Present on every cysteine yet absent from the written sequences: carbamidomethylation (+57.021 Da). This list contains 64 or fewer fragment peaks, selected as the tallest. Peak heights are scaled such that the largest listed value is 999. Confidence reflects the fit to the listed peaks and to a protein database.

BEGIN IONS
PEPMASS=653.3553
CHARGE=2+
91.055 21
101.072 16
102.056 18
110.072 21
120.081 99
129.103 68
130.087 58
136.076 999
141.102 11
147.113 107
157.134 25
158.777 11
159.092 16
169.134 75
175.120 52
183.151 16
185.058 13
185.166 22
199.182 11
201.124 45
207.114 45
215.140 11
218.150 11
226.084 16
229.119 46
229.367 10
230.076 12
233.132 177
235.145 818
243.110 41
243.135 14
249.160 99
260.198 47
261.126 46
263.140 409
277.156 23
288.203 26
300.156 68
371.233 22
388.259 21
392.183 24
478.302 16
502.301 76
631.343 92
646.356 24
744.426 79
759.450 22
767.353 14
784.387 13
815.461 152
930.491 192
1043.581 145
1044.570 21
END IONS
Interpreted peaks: [(101.072, "immonium Q"), (102.056, "immonium E"), (129.103, "y1-18"), (130.087, "y1-17"), (136.076, "immonium Y"), (147.113, "y1"), (201.124, "int. LD-28"), (215.140, "int. LE-28"), (229.119, "int. LD"), (235.145, "a2"), (243.110, "int. NQ"), (243.135, "int. LE"), (249.160, "int. YL-28"), (260.198, "y2"), (263.140, "b2"), (277.156, "int. YL"), (300.156, "int. LDA"), (371.233, "y3-17"), (388.259, "y3"), (392.183, "int. YLD"), (502.301, "y4"), (631.343, "y5"), (744.426, "y6"), (815.461, "y7"), (930.491, "y8"), (1043.581, "y9")]
Possible identities:
#1 VYLDALENQLK [99%]
Modifications: none; Chemical formula: C59H96N14O19; Calculated mass: 1304.6976 Da; Mass error: -1.2 ppm; Intensity explained: 81%; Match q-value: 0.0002; From protein: PX domain-containing protein (SMACR_04449, A0A8S8ZUJ2); Location: 340-350; Species: Sordaria macrospora; Stretches of unproven order: V1-Y2

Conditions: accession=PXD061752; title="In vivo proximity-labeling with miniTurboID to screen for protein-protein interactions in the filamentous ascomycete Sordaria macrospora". The biological source of the sample is Sordaria macrospora. The sample: material: mycelium, biotin affinity-enriched proteins; medium: Biomalt maize medium. The peptides come from proteins digested with trypsin. Data acquired on Q Exactive HF. Multiply charged fragments may be listed at their singly charged m/z, since the data were charge-deconvoluted.